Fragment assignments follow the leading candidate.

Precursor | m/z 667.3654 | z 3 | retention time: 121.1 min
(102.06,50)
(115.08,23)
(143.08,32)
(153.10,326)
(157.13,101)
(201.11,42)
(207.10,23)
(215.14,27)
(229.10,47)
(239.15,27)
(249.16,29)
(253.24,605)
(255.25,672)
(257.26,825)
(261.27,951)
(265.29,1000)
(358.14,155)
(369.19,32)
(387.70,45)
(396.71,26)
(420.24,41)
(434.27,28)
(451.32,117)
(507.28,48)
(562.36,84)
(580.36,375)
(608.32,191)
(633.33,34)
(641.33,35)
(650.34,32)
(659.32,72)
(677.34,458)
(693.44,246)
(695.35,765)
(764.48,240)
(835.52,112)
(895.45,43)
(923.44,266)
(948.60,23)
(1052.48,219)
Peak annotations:
- 102.06: imm E
- 358.14: int. PME
- 420.24: b1
- 451.32: y1
- 562.36: y2-H2O
- 580.36: y2
- 608.32: b3
- 677.34: b4-H2O
- 693.44: y3
- 695.35: b4
- 764.48: y4
- 835.52: y5
- 895.45: a6
- 923.44: b6
- 948.60: y6
- 1052.48: b7
Sequence: (tmtpro)-DSTSPMELAALEK(tmtpro) (prob. 0.99)
PTMs: a TMTpro tag on the N-terminus and a TMTpro tag on K13; Formula: C74[13C]14H148N16[15N]4O29S; Intensity explained: 40%; Bond coverage: 10 of 12; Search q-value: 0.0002; Protein's organism: Cricetulus griseus

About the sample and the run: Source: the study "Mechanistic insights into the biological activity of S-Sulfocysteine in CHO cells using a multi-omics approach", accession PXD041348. This sample is of Cricetulus griseus origin. Digest: trypsin. Spectra from timsTOF Pro.